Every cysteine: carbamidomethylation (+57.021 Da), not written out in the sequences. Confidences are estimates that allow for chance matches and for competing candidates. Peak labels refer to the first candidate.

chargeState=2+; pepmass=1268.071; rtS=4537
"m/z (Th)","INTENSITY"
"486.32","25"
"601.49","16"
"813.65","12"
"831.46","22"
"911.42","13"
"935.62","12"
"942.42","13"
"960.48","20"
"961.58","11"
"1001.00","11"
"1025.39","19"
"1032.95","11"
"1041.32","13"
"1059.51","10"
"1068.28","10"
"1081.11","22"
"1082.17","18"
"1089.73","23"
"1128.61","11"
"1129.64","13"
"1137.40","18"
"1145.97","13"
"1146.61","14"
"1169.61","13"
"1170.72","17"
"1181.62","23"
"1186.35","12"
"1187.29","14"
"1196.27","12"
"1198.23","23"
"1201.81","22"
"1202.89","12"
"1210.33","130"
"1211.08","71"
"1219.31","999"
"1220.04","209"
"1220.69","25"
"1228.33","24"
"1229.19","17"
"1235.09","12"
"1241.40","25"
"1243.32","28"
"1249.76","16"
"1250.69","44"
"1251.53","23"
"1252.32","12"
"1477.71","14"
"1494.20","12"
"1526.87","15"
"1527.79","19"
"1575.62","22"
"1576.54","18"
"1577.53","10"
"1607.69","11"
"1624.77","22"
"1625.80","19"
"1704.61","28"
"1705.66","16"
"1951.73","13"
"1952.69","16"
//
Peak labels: {"486.32": "y4", "831.46": "y7 +TED", "960.48": "y8 +E", "1624.77": "y13", "1181.62": "b10", "1575.62": "b13 +S[+79.9663]QV", "1704.61": "b14 +E", "1526.87": "y13-H3PO4", "1250.69": "b11-H3PO4", "1477.71": "b13-H3PO4", "1951.73": "b17-H3PO4", "1089.73": "b19-H3PO4++", "1219.31": "p-H3PO4++", "961.58": "y8 iso1", "1251.53": "b11-H3PO4 iso1", "1576.54": "b13 iso1", "1625.80": "y13 iso1", "1705.66": "b14 iso1", "1952.69": "b17-H3PO4 iso1"}
Suggested sequence: GSYMEVEDNRS[+79.9663]QVETEDLILK (confident, 99%)
Modifications: phosphorylation on S11
Molecular formula: C103H168N27O43PS
Calculated monoisotopic mass: 2534.1248 Da
Explained intensity: 58%
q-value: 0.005

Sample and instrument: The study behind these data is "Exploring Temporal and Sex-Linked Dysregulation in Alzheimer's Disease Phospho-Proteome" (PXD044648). The sample material stems from Mus musculus. Hippocampus lysed in 2% SDS with protease/phosphatase inhibitors, FASP digestion with LysC/trypsin, C18 desalting, TiO2 phosphopeptide enrichment; 300 ng injected, randomized; NanoAcquity UPLC with Orbitrap Elite LC-MS/MS. Sample conditions: material: hippocampus; time: 9 months of age; extract: TiO2-enriched phosphopeptides. Protease: trypsin. Mass spectrometer: LTQ Orbitrap Elite. Fragmentation method: CID. Low-resolution MS/MS; allow 0.5 m/z on fragment masses.